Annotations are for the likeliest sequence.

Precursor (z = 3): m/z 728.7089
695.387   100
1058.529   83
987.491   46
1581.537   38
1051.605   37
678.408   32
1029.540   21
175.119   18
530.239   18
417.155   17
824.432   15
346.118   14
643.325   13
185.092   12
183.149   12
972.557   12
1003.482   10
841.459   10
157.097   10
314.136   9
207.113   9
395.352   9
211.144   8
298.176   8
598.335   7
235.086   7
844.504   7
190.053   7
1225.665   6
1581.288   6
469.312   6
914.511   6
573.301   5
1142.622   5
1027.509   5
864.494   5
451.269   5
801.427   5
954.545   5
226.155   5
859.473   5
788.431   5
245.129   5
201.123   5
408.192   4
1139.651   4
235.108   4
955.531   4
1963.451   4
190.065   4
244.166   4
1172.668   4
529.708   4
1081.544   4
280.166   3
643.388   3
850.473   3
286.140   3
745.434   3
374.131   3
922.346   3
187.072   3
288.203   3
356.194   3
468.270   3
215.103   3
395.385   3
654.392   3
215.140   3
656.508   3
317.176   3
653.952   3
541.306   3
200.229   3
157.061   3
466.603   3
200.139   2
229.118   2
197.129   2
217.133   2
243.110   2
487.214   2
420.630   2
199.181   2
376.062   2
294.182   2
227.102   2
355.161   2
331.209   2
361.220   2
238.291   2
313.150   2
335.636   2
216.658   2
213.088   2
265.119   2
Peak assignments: {"y1 +R": 175.119, "y2 +I": 288.203, "y3 +Y": 451.269, "y4 +F": 598.335, "y5 +P": 695.387, "y6 +E": 824.432, "y7 +Y": 987.491, "y8 +A": 1058.529, "b5": 541.306, "b6 +L": 654.392, "b10": 1027.509, "int(QNI)": 356.194, "int(DSNG)": 374.131, "int(PFY)": 408.192}
Leading candidate: GKQNILDSNGVAYEPFYIR, probability 0.99
Chemical formula: C99H150N26O30 | Calculated mass: 2183.1011 Da | Precursor mass error: +1.7 ppm | Explained intensity: 37% | Bond coverage: 11 of 18 | Protein's organism: Schistosoma mansoni | Measured neutral mass: 2183.105 Da | Stretches of unproven order: G1-I5, D7-G10

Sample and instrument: The sample was taken from Schistosoma mansoni. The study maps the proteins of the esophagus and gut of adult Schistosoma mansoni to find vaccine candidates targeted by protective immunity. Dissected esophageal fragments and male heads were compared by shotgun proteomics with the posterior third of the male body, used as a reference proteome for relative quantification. Sample details: material: esophageal fragment; time: adult, 45 days after mouse infection. The peptides come from proteins digested with trypsin.